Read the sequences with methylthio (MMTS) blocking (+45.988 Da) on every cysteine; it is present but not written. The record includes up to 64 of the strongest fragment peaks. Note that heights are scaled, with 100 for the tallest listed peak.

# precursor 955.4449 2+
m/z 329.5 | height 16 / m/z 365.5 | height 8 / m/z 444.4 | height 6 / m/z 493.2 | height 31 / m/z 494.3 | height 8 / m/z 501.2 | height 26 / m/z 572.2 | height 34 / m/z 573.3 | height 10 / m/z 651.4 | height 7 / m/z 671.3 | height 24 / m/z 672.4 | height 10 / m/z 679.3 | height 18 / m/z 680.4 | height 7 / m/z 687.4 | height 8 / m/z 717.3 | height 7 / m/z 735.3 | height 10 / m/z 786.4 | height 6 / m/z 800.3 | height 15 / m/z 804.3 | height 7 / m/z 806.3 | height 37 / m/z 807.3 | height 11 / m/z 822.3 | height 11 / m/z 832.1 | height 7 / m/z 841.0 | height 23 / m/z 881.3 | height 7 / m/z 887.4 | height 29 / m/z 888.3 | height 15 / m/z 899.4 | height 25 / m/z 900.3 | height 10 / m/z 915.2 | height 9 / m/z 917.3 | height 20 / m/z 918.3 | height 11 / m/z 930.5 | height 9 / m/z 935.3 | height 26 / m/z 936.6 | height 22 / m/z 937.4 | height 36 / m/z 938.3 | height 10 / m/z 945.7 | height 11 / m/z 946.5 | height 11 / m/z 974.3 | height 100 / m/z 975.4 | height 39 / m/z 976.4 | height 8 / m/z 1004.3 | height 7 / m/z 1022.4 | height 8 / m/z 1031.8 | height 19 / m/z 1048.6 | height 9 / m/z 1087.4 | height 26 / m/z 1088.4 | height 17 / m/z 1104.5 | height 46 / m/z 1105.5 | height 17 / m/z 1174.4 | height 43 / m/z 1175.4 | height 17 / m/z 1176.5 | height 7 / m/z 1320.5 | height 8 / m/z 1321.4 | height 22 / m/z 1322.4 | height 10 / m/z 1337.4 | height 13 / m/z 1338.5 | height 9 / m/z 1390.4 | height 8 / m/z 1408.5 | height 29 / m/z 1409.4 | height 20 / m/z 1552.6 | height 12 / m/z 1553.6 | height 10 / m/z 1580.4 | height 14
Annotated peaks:
- y6, 572.2
- y7 +V, 671.3
- y8 +E, 800.3
- y9 +S, 887.4
- y10 +S, 974.3
- y11 +I, 1087.4
- y12 +S, 1174.4
- y13 +F, 1321.4
- y16 +GSS, 1552.6
- y17++ +Q, 841.0
- b7, 735.3
- b8 +S, 822.3
- b9 +I, 935.3
- b10 +S, 1022.4
- b13 +SEV, 1337.4
- b16 +AGD, 1580.4
- b7-H2O, 717.3
- b8-H2O, 804.3
- b9-H2O, 917.3
- b10-H2O, 1004.3
- b13-NH3, 1320.5
- y5 or b5, 501.2
- b14-H2O or y14-H2O, 1390.4
- y14 or b14, 1408.5
- precursor-H2O++, 945.7
- y6 isotope, 573.3
- y7 isotope, 672.4
- y9 isotope, 888.3
- y10 isotope, 975.4
- y11 isotope, 1088.4
- y12 isotope, 1175.4
- y13 isotope, 1322.4
- b13 isotope, 1338.5
- y16 isotope, 1553.6
Interpretation: DLQGSSFSISSEVAGDGPR with an M+1 precursor
Estimated probability: 90%
Next best: nothing close
Formula: C79H125N23O32
Source protein: dihydropyrimidinase (BEMITA_LOCUS10538, A0A9P0AHJ5)
Residues: 550-568
Protein's organism: Bemisia tabaci
Observed mass: 1908.875 Da (M+1 peak)
Order taken from the database: D1-L2, G4-S6, A14-D16, G17-R19

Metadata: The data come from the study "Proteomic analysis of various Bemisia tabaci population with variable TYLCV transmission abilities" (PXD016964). Sample from Bemisia tabaci. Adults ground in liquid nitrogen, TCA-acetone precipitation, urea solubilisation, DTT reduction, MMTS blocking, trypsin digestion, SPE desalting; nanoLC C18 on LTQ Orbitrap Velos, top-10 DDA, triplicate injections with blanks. Sample details: material: whole adult insects; medium: cotton seedlings. Digestion enzyme: trypsin. Data acquired on LTQ Orbitrap Velos. Fragment tolerance: 0.5 m/z.